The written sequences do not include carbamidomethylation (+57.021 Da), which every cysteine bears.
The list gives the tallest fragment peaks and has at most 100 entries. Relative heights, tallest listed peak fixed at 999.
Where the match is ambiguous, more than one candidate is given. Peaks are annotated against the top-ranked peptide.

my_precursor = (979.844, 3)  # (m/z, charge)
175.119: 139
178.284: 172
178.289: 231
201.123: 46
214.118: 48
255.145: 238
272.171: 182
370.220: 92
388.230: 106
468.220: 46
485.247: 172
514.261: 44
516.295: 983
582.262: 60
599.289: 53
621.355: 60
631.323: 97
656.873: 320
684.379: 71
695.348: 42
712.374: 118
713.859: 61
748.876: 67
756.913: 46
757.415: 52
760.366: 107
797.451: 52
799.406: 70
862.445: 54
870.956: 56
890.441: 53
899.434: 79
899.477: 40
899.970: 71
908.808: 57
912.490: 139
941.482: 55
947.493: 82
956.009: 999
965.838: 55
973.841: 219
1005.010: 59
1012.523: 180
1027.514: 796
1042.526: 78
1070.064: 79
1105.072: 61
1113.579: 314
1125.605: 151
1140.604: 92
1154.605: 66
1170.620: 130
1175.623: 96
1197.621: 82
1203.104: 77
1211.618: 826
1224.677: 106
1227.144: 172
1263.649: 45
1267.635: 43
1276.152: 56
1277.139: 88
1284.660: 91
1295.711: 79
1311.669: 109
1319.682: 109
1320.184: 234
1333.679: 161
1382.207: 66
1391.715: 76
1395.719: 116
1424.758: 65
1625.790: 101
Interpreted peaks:
175.119,y1+
272.171,y2+
516.295,y4+
631.323,y5+
760.366,y6+
621.355,y10++
656.873,y11++
756.913,y13++
870.956,y15++
956.009,y17++
1070.064,y19++
1113.579,y20++
1227.144,y22++
1284.660,y23++
908.808,y24+++
214.118,b2+
370.220,b3+
485.247,b4+
599.289,b5+
712.374,b6+
799.406,b7+
912.490,b8+
1027.514,b9+
514.261,b9++
1140.604,b10+
1197.621,b11+
1311.669,b12+
748.876,b14++
1625.790,b15+
1211.618,b22++
1277.139,b23++
1333.679,b24++
1382.207,b25++
255.145,y2-NH3+
899.434,y7-NH3+
1012.523,y8-NH3+
1125.605,y9-NH3+
1224.677,y10-NH3+
1295.711,y11-NH3+
1424.758,y12-NH3+
862.445,y15-NH3++
947.493,y17-NH3++
1005.010,y18-NH3++
1105.072,y20-NH3++
1276.152,y23-NH3++
468.220,b4-NH3+
582.262,b5-NH3+
695.348,b6-NH3+
1203.104,b22-NH3++
684.379,a6+
973.841,prec-H2O+++
201.123,internal IS
757.415,y13++ 13C
Best candidate: VNRDNISLDLGNNAEAVILREDMLPR
Match confidence: firm
Chemical formula: C123H209N39O42S | Monoisotopic mass: 2936.5138 Da | Bond coverage: 21 of 25 | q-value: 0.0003 | Protein's organism: Escherichia coli | Precursor neutral mass: 2936.510 Da | Stretches of unproven order: V1-N2, V17-R20

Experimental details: Material from Escherichia coli was analysed. Sample conditions: run type: fraction series; strain: K12; material: affinity pull-down eluate from cell lysate; genotype: SPA-tagged yacL; treatment: anti-FLAG pull-down, bait YacL; extract: sulfo-SDA crosslinked tryptic peptides, peptide size exclusion fraction; fraction: SEC fraction 07. Digest: trypsin. The instrument in this experiment was Orbitrap Fusion Lumos.